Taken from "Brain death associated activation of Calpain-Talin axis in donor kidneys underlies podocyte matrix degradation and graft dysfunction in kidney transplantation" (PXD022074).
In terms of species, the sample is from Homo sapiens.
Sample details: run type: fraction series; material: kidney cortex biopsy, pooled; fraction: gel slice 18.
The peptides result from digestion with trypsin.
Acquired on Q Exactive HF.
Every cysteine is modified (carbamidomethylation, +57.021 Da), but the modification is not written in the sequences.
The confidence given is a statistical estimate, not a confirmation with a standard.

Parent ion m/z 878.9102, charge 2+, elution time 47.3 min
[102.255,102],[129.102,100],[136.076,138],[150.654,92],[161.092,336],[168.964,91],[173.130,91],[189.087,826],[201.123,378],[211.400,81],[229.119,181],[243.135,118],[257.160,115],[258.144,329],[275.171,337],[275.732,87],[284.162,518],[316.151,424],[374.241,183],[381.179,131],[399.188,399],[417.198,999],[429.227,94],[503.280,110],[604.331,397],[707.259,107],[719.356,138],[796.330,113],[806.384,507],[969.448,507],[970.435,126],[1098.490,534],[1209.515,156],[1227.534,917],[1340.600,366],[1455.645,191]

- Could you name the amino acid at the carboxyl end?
  Lysine, K.

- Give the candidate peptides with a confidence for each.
  TSLDIEEYSDTEVQK [high]

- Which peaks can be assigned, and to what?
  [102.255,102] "?",[129.102,100] "y1-H2O",[136.076,138] "imm. Y",[150.654,92] "?",[161.092,336] "a2",[168.964,91] "?",[173.130,91] "internal-SL-CO",[189.087,826] "b2",[201.123,378] "internal-SL",[211.400,81] "?",[229.119,181] "internal-LD",[243.135,118] "internal-IE",[257.160,115] "y2-H2O",[258.144,329] "y2-NH3",[275.171,337] "y2",[275.732,87] "?",[284.162,518] "b3-H2O",[316.151,424] "internal-SLD",[374.241,183] "y3",[381.179,131] "?",[399.188,399] "b4-H2O",[417.198,999] "b4",[429.227,94] "?",[503.280,110] "y4",[604.331,397] "y5",[707.259,107] "?",[719.356,138] "y6",[796.330,113] "?",[806.384,507] "y7",[969.448,507] "y8",[970.435,126] "?",[1098.490,534] "y9",[1209.515,156] "y10-H2O",[1227.534,917] "y10",[1340.600,366] "y11",[1455.645,191] "y12"

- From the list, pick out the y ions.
  y2, y3, y4, y5, y6, y7, y8, y9, y10, y11 and y12.

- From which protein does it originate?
  Thiopurine S-methyltransferase (TPMT, P51580), residues 6 to 20.

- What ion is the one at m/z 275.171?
  For m/z 275.171, the assignment is y2: the last 2 residues (QK), charge 1+.

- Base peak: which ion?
  The ion b4 accounts for m/z 417.198: the first 4 residues (TSLD), charge 1+.